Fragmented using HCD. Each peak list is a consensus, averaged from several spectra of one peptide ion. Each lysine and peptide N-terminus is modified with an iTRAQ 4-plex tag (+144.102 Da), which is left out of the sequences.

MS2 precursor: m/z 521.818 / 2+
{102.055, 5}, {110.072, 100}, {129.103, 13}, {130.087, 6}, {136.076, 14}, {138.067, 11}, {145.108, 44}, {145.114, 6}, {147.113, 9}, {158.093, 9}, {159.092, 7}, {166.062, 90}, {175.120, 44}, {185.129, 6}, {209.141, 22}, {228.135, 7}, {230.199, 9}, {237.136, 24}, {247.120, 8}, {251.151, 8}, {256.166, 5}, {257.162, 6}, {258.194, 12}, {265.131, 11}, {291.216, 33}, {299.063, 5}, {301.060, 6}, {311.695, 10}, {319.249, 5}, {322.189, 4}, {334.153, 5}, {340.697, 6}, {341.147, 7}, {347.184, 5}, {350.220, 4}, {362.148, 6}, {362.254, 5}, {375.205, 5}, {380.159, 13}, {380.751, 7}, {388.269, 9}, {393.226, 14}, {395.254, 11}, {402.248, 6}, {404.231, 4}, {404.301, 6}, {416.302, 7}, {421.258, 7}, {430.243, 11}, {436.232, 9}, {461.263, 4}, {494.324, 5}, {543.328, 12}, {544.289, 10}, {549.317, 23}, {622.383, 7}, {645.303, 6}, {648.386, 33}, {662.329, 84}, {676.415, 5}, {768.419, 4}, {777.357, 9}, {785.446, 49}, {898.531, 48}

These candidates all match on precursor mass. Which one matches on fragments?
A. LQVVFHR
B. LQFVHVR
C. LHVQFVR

The answer is LHVQFVR, option C.

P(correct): 99%
Fragment matches: 110.072 -> immonium H, 785.446 -> y6, 145.108 -> whole tag, 175.120 -> y1, 648.386 -> y5, 549.317 -> y4, 393.226 -> y6^2, 258.194 -> b1, 395.254 -> b2, 311.695 -> b4^2, 158.093 -> y1-17, 230.199 -> a1, 622.383 -> b4, 421.258 -> y3, 257.162 -> y2-17, 494.324 -> b3, 375.205 -> int. VQF, 404.231 -> y3-17, 768.419 -> y6-17